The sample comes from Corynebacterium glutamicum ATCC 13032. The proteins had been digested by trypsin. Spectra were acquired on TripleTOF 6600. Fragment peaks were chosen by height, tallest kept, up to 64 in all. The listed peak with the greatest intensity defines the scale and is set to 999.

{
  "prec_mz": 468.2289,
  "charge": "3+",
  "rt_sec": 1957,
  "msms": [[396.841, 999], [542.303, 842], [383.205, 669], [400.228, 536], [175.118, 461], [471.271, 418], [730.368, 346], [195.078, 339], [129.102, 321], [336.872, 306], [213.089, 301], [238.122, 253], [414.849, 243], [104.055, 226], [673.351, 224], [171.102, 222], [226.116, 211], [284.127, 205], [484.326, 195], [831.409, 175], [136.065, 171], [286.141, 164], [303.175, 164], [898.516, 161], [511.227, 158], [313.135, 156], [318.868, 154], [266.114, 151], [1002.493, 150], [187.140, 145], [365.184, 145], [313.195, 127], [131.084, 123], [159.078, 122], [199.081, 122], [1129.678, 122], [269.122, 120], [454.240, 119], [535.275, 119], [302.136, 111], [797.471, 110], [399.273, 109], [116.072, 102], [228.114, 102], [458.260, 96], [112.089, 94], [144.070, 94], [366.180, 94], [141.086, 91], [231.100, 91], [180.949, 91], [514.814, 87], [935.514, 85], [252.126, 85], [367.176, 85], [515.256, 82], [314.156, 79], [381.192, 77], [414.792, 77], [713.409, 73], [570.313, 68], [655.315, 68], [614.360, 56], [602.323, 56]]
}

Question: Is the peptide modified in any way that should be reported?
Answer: Yes. Modification entry: acetylation on the N-terminus.

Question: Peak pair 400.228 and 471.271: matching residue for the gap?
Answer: They sit 71.043 apart, and that matches alanine (A) (residue mass 71.037).

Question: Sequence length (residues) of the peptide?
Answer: A total of 14 residues.

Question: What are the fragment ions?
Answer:
y1+ 175.118
y2+ 303.175
y3+ 400.228
y4+ 471.271
y5+ 542.303
y6+ 673.351
y7+ 730.368
y8+ 831.409
y10+ 1002.493
b2+ 231.100
b3+ 302.136
y3-NH3+ 383.205
y4-NH3+ 454.240
b2-H2O+ 213.089
b3-H2O+ 284.127
b7-H2O+ 655.315
a1+ 116.072
internal SA 159.078
imm. M 104.055

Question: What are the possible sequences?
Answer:
1) [+42.0106]-TSAVGNTGMAAPQR, probability 99%